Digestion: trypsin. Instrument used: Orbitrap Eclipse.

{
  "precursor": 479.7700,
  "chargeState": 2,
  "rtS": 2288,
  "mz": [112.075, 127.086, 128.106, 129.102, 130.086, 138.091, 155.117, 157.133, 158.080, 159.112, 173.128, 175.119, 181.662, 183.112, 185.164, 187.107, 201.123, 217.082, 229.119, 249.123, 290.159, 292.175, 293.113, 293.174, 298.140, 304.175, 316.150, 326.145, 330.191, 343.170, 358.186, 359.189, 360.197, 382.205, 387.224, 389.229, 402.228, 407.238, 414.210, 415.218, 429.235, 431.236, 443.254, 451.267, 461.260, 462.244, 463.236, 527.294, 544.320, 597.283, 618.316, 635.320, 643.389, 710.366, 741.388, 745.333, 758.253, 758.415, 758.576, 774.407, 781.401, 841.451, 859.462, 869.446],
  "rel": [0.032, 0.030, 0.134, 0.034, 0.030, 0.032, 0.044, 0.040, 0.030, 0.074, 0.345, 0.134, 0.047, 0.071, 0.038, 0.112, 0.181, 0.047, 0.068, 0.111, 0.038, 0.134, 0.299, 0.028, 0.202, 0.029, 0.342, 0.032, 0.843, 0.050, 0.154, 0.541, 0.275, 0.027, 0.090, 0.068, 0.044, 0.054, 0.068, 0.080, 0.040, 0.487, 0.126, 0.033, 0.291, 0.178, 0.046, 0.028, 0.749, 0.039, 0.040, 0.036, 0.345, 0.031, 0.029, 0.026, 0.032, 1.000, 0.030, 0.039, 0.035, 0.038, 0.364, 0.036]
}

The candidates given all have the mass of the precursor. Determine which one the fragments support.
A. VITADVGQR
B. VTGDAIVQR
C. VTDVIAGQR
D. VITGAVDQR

The peptide is VTDVIAGQR (C).

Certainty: confident
Annotated peaks: 758.415 is y7, 544.320 is y5, 431.236 is y4, 859.462 is y8, 643.389 is y6, 173.128 is a2, 316.150 is b3, 360.197 is y3, 298.140 is b3-H2O, 201.123 is b2, 175.119 is y1, 387.224 is a4, 415.218 is b4, 183.112 is b2-H2O, 414.210 is y4-NH3, 343.170 is y3-NH3, 217.082 is TD internal, 429.235 is TDVI internal, 841.451 is y8-H2O, 741.388 is y7-NH3, 527.294 is y5-NH3